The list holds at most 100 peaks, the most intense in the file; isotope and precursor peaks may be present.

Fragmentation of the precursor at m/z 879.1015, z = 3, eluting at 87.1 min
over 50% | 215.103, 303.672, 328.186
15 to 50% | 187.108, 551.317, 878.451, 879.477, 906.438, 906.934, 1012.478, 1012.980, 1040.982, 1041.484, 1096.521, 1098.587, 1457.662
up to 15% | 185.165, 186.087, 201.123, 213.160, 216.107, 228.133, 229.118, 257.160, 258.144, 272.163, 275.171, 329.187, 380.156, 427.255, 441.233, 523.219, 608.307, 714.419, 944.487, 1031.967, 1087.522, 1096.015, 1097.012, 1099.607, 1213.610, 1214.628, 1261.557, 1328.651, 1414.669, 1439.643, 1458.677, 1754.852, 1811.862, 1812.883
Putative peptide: DVLVQGPDGPTVEDDYRIDYLQK
Confidence in the match: very strong
Elemental formula: C116H179N29O41; Error: +0.5 ppm; Cleavages seen: 13 of 22; From protein: Beta-glucosidase (bglA, Q9KJ76); Protein positions: 380-402; Protein's organism: Streptococcus mutans; Observed mass: 2634.283 Da
Assigned peaks: 215.10 [b2], 328.19 [b3], 187.11 [a2], 1096.52 [y19-NH3++], 1098.59 [y8], 906.44 [y15++], 906.93 [y15++ isotope], 1041.48 [y18++ isotope], 551.32 [y4], 1040.98 [y18++], 1012.98 [y17++ isotope], 1457.66 [y11], 1012.48 [y17++], 185.17 [int VL-CO], 258.14 [y2-NH3], 1754.85 [y14], 201.12 [int TV], 1096.02 [y19-H2O++], 213.16 [int VL], 1811.86 [y15], 229.12 [int VE], 427.26 [b4], 1458.68 [y11 isotope], 329.19 [b3 isotope], 1031.97 [y18-H2O++], 1328.65 [y10], 216.11 [b2 isotope], 1213.61 [y9], 275.17 [y2], 257.16 [y2-H2O], 228.13 [int VQ], 186.09 [int QG]

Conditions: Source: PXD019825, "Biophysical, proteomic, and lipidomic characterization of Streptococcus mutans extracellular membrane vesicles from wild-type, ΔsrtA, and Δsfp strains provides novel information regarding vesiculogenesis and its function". The biological source of the sample is Streptococcus mutans serotype C. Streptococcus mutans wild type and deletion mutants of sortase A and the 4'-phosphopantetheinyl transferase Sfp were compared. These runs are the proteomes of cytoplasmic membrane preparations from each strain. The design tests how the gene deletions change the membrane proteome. Experimental condition: material: cytoplasmic membrane; medium: Terleckyj defined medium; genotype: wild type. Peptides were generated by digestion with trypsin. MS used: Q Exactive HF.